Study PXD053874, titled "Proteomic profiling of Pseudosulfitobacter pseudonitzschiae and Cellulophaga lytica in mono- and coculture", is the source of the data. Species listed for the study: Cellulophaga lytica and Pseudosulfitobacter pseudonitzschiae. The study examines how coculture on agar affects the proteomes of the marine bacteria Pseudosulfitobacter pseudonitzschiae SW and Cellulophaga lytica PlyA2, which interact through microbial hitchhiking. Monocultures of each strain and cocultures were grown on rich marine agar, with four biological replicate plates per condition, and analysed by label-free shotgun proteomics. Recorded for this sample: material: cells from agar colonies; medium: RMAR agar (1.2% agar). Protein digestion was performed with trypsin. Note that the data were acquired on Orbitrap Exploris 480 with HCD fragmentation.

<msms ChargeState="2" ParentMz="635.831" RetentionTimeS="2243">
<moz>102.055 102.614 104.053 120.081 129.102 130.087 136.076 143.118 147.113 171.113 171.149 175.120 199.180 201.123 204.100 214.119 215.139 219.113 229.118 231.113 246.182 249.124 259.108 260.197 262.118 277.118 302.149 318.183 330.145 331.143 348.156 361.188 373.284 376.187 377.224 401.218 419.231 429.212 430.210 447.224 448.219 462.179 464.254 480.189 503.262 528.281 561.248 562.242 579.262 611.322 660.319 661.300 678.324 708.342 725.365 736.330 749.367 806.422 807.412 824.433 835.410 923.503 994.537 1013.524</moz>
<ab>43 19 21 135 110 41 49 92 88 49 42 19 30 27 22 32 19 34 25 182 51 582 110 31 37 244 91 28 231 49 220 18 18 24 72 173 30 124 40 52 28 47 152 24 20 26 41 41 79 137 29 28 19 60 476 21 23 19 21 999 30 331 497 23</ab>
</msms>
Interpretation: EFAVVNFSMVK
How sure: confident
Modified residues: none
Elemental formula: C59H91N13O16S
Bond coverage: 9 of 10
Precursor neutral mass: 1269.647 Da
Explained peaks:
824.433 y_7+
249.124 a_2+
994.537 y_9+
725.365 y_6+
923.503 y_8+
277.118 b_2+
330.145 b_3-H2O+
348.156 b_3+
464.254 y_4+
611.322 y_5+
120.081 immonium F
429.212 b_4-H2O+
259.108 b_2-H2O+
129.102 y_1-H2O+
143.118 internal-AV-CO
147.113 y_1+
377.224 y_3+
708.342 y_6-NH3+
447.224 b_4+
246.182 y_2+
171.113 internal-AV
102.055 a_1+
130.087 y_1-NH3+
262.118 internal-NF
219.113 internal-FA
214.119 internal-VN
419.231 a_4+
448.219 internal-VNFS
318.183 internal-FAV
528.281 b_5-H2O+
480.189 internal-NFSM
104.053 immonium M
806.422 y_7-H2O+
361.188 internal-VNF